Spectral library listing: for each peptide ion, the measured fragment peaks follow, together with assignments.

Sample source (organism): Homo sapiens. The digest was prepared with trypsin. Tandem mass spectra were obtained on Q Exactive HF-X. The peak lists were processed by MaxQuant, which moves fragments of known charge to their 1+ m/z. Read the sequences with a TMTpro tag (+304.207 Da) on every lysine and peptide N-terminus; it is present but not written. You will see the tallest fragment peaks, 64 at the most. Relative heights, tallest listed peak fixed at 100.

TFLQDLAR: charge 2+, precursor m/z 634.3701
110.072	23	?
112.087	4	imm(R-NH3)
114.067	2	?
115.087	2	?
116.071	3	?
120.081	12	imm(F)
136.076	5	?
156.077	3	?
157.109	2	y1-H2O
157.134	2	?
158.093	9	y1-NH3
175.119	41	y1
178.086	2	?
179.170	2	?
185.129	3	?
229.130	6	y2-NH3
230.170	12	?
232.177	2	?
233.165	2	?
233.180	4	?
244.093	5	?
246.156	5	y2
300.442	2	?
305.214	10	cleaved tag
323.225	10	?
340.150	2	?
342.214	3	y3-NH3
357.177	5	internal-LQD
359.240	51	y3
388.289	2	?
390.305	2	?
404.284	2	?
406.262	7	b1
418.300	5	?
440.283	2	?
451.320	10	?
457.241	3	y4-NH3
474.267	4	y4
504.246	2	internal-FLQD
508.341	2	?
553.332	13	b2
602.326	3	y5
666.416	11	b3
715.410	3	y6
794.475	3	b4
862.481	6	y7
909.502	20	b5
1020.546	2	?
1022.585	2	b6
1035.560	4	?
1038.570	3	?
1050.571	2	?
1063.571	3	?
1068.586	2	?
1089.573	13	?
1093.586	9	?
1095.592	8	?
1106.596	73	?
1109.706	4	?
1112.616	100	?
1135.591	3	?
1138.603	5	?
1249.826	2	?
1267.736	35	precursor
ID confidence: high, 99%